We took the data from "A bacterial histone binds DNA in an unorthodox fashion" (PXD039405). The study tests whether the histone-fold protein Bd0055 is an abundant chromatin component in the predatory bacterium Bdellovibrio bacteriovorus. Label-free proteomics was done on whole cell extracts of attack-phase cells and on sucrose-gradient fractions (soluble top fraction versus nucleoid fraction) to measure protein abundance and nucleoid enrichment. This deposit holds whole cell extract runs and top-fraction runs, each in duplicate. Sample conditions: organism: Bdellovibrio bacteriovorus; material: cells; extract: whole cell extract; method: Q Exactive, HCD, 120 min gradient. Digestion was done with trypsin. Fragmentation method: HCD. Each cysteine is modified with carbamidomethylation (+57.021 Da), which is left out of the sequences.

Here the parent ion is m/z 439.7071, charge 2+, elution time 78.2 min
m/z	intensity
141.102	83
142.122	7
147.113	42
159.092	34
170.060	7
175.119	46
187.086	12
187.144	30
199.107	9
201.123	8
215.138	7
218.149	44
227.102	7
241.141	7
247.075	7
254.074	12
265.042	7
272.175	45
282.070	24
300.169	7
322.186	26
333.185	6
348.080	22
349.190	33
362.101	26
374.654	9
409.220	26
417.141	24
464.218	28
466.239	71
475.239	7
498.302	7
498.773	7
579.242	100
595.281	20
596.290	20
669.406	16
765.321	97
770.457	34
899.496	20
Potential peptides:
- LWDDMAK [high, 99%]
Chemical formula: C39H59N9O12S
Calculated mass: 877.4004 Da
Precursor error: -0.8 ppm
Explained intensity: 48%
Cleavages seen: 6 of 6
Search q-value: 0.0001
From protein: Hemolysin (B9G79_15215, A0A1Z3NBG8)
Residues: 18-24
Species: Bdellovibrio bacteriovorus
Measured neutral mass: 877.400 Da
Ions assigned: {"y1+": 147.11, "W immonium": 159.09, "y2-NH3+": 201.12, "y2+": 218.15, "internal-DM": 247.08, "a2+": 272.18, "b2+": 300.17, "y3+": 349.19, "internal-DDM": 362.10, "y6-NH3++": 374.65, "internal-WDD": 417.14, "y4+": 464.22, "y5+": 579.24, "y6+": 765.32}